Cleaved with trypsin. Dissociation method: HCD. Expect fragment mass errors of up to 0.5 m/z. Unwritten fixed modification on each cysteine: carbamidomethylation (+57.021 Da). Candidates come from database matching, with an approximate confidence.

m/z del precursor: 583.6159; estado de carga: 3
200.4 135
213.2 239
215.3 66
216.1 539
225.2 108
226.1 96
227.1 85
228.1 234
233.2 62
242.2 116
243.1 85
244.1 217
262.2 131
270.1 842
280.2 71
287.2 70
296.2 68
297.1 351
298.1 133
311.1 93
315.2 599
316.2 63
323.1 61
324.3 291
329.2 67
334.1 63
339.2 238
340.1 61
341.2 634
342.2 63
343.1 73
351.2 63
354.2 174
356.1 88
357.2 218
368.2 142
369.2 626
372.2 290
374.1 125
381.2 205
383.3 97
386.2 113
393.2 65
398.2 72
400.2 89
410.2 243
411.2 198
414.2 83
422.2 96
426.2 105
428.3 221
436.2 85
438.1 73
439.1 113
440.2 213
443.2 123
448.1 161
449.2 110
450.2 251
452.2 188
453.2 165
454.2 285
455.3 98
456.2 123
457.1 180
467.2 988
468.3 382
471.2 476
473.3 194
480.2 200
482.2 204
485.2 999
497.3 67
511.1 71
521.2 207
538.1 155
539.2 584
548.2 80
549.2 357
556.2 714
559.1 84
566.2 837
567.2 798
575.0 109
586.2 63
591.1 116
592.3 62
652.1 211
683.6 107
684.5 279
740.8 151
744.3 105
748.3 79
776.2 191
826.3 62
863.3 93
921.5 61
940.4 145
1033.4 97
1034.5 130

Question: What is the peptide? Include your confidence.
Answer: VVAIGEM(+15.99)GLDYHWDK, 0.99

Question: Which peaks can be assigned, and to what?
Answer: 262.2 [y2], 448.1 [y3], 748.3 [y5], 863.3 [y6], 1033.4 [y8], 591.1 [y9++], 270.1 [b3], 383.3 [b4], 440.2 [b5], 744.3 [b13++], 244.1 [y2-H2O], 242.2 [a3]

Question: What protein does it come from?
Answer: Uncharacterized metal-dependent hydrolase YabD (yabD, P37545), residues 87 to 101.

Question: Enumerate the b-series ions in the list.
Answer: b3, b4, b5 and b13.